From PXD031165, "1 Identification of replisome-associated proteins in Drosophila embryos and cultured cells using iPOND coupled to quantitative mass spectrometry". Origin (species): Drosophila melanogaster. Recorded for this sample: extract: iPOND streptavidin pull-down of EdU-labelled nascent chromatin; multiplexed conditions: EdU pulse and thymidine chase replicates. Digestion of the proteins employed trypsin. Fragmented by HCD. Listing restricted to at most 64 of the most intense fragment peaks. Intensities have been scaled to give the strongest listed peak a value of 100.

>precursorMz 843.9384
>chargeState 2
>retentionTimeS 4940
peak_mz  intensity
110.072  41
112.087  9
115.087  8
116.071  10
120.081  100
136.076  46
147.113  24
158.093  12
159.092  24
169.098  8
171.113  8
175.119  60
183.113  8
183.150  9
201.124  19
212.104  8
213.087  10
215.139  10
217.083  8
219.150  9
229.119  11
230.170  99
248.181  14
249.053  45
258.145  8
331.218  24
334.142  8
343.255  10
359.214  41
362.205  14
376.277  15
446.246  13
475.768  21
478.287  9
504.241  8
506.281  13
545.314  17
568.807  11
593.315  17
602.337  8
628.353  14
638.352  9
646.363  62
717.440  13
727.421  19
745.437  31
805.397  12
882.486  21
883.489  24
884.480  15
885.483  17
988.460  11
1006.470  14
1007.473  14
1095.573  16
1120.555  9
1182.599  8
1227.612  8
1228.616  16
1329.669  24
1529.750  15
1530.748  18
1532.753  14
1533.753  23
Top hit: [+229.1629]-EFSPDNSIFVFR
Confidence: 99%
Chemical formula: C76[13C]4H116N17[15N]O22
Matched intensity: 36%
Backbone bonds with an ion: 6 of 11
Protein: RE39629p (Dmel\CG7519, Q9VP29)
Location: 115-126
Taxon: Drosophila melanogaster
Precursor neutral mass: 1685.862 Da
Order not shown by the fragments: P4-D5, N6-S7, I8-F11
Peak annotations:
112.087	imm(R-17)
120.081	imm(F)
158.093	y1-17
175.119	y1
230.170	cleaved tag
331.218	a1
359.214	b1
478.287	a2
506.281	b2
593.315	b3
805.397	b5
882.486	y7
988.460	b7-18
1006.470	b7
1007.473	b7 isotope